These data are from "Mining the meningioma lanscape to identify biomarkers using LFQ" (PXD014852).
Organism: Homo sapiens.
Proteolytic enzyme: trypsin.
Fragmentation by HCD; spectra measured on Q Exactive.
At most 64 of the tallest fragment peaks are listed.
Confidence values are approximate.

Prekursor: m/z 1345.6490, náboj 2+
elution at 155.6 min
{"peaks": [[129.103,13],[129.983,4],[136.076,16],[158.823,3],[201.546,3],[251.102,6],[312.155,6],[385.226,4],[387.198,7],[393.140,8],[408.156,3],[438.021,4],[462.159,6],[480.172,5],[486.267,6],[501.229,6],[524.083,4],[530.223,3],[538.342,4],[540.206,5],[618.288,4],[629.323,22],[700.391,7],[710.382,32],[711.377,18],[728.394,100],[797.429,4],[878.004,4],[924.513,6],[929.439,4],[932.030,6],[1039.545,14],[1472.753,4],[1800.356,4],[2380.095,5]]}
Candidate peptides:
  IEGSNKVPVDPATYGQFYGGDSYII (60%)
Observed mass: 2689.283 Da
Annotated peaks: 728.394 = b7+, 710.382 = b7-H2O+, 629.323 = b6+, 136.076 = immonium Y, 1039.545 = b10+, 393.140 = int YGGD, 387.198 = int GSNK, 312.155 = int PVD, 251.102 = int SY, 924.513 = b9+, 501.229 = b5+, 618.288 = int PATYGQ